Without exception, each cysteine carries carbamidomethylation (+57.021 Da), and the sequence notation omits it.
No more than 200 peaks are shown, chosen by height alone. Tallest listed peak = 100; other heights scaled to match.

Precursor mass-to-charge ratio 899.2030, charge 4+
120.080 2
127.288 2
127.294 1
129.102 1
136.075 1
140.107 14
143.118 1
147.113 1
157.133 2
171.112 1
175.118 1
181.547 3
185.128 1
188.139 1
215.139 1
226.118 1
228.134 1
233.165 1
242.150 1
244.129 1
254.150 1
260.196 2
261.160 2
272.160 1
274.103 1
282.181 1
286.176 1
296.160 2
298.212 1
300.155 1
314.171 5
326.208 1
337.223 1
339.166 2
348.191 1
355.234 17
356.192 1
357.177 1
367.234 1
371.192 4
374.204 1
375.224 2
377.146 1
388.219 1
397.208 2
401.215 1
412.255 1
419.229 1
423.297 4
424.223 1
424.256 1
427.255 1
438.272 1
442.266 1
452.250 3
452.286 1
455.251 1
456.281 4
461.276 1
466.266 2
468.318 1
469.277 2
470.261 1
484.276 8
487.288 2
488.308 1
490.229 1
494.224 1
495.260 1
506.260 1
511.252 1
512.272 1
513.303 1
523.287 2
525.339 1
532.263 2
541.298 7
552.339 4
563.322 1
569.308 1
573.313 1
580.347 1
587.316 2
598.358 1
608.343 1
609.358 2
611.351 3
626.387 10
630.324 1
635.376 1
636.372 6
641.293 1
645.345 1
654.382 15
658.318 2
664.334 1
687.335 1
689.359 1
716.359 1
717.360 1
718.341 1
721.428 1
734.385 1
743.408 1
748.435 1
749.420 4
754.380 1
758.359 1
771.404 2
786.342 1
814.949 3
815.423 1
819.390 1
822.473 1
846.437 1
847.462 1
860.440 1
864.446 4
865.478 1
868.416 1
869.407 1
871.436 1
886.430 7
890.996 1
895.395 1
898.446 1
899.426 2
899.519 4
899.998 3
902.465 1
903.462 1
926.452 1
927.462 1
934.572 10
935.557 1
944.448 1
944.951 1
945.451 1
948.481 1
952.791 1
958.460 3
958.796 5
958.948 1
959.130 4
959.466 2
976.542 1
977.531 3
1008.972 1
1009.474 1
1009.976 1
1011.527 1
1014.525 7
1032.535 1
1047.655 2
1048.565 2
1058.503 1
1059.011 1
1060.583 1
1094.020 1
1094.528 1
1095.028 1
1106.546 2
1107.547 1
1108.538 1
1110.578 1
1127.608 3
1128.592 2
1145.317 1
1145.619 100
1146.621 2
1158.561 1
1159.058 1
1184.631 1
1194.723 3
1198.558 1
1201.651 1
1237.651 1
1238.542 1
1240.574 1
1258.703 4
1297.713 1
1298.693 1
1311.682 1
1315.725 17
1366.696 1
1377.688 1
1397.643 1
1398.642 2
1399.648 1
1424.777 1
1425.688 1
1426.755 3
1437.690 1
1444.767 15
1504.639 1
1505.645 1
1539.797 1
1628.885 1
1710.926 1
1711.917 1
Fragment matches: 120.080 -> imm F, 532.263 -> y4, 261.160 -> b2, 233.165 -> a2, 136.075 -> imm Y, 1008.972 -> y16(2+), 608.343 -> b5, 1094.528 -> y18(2+) 13C, 424.223 -> b3, 1009.976 -> y16(2+) 13C2, 1009.474 -> y16(2+) 13C, 1058.503 -> y17(2+), 1095.028 -> y18(2+) 13C2, 721.428 -> b6, 580.347 -> a5, 175.118 -> y1, 1504.639 -> y12, 645.345 -> y5, 1059.011 -> y17(2+) 13C, 860.440 -> y7, 1505.645 -> y12 13C, 1094.020 -> y18(2+), 1238.542 -> y10
Top hit: LFYLALPPTVYEAVTK[Propionyl]NIHESCMSQIGWNR
Confidence in the match: doubtful, 25%
Observed mass: 3592.783 Da

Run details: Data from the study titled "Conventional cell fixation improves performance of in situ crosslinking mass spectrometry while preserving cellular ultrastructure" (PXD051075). Species in the dataset: Escherichia coli and Homo sapiens. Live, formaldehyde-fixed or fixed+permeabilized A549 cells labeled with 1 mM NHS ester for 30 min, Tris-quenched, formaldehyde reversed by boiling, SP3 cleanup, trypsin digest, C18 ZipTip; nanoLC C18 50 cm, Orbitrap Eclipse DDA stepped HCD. Sample details: strain: A549; material: cells; treatment: 4% formaldehyde fixation; dose: 1 mM labeling reagent; time: 30 min labeling; medium: Ham's F-12K with 10% FBS. Protein digestion was performed with trypsin. The measurements used Orbitrap Eclipse as the mass spectrometer and HCD for fragmentation.